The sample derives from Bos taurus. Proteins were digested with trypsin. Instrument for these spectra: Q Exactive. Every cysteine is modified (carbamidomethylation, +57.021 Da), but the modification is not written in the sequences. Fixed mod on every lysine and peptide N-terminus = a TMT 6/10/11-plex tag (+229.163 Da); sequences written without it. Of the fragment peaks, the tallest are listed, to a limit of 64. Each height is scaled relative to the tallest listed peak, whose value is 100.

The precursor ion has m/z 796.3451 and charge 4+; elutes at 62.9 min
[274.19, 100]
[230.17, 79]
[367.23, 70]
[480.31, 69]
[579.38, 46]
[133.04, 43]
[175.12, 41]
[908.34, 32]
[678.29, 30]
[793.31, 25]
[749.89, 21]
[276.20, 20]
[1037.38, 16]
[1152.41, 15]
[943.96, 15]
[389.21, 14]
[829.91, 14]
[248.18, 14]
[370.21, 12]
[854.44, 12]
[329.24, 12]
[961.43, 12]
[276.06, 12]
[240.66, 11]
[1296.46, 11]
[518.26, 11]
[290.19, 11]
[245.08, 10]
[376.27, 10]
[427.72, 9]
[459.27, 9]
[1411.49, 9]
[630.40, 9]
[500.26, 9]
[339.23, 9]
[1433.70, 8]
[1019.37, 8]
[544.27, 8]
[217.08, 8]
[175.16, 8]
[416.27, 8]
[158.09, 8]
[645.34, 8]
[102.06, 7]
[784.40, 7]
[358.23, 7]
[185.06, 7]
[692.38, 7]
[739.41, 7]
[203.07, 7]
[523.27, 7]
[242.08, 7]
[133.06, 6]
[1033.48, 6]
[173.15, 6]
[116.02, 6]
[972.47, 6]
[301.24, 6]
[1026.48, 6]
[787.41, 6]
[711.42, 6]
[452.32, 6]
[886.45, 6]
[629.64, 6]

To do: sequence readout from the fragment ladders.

The 4+ precursor at m/z 796.3451 corresponds to a neutral mass of 3181.351 Da.

y ions in order from the C-terminus, measured from water plus a proton (19.018):
y1 175.12: +156.10 = R
y2 274.19: +99.07 = V
y3 389.21: +115.02 = D
y4 518.26: +129.05 = E
y5 678.29: +160.03 = C(+57.02)
y6 793.31: +115.02 = D
y7 908.34: +115.03 = D
y8 1037.38: +129.04 = E
y9 1152.41: +115.03 = D
y11 1296.46: +144.05 = a gap consistent with G + S
y12 1411.49: +115.03 = D
Final y -> MH+: 1770.87 = a stretch that the mass alone does not identify

Here is the b series, read from the N-terminus and starting from a proton (1.007):
b1 367.23: +366.22 = H with the terminal +229.16
b2 480.31: +113.08 = L/I
b3 579.38: +99.07 = V
b4 739.41: +160.03 = C(+57.02)
b5 854.44: +115.03 = a mass that would fit D
b7 1026.48: +172.04 = a gap consistent with D + G

Given the precursor mass, the b ion at 1026.48 and the y ion at 1411.49 break bonds that are 745.40 apart: a stretch that the mass alone does not identify

Reading, N- to C-terminus: HLVC<115.03><172.04><745.40>D<144.05>DEDDCEDVR (unresolved stretches are given as masses). Mass does not tell L from I, so L stands for either.

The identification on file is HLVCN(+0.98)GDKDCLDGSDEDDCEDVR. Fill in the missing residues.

- N(+0.98): calculated 115.027, observed 115.03
- GD: calculated 172.048, observed 172.04
- K(+229.16)DC(+57.02)L: calculated 745.400, observed 745.40
- GS: calculated 144.053, observed 144.05
The peptide's calculated mass is 3181.364 Da.

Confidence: secure
Fragment matches: 274.19 y2; 230.17 cleaved tag; 367.23 b1; 480.31 b2; 579.38 b3; 133.04 C(cam) immonium; 175.12 y1; 908.34 y7; 678.29 y5; 793.31 y6; 749.89 b9^2; 1037.38 y8; 1152.41 y9; 943.96 b12^2; 389.21 y3; 829.91 b10^2; 370.21 b4^2; 854.44 b5; 276.06 int. CN(+0.98); 240.66 b2^2; 1296.46 y11; 518.26 y4; 290.19 b3^2; 245.08 int. DE; 427.72 b5^2; 1411.49 y12; 500.26 b9^3; 339.23 a1; 1019.37 y8-18; 217.08 int. DE-28; 158.09 y1-17; 645.34 int. N(+0.98)GDK; 102.06 E immonium; 185.06 int. SD-18; 692.38 b8^2; 739.41 b4; 203.07 int. SD; 972.47 b13^2; 1026.48 b7; 711.42 a4; 452.32 a2; 886.45 b11^2; 629.64 b12^3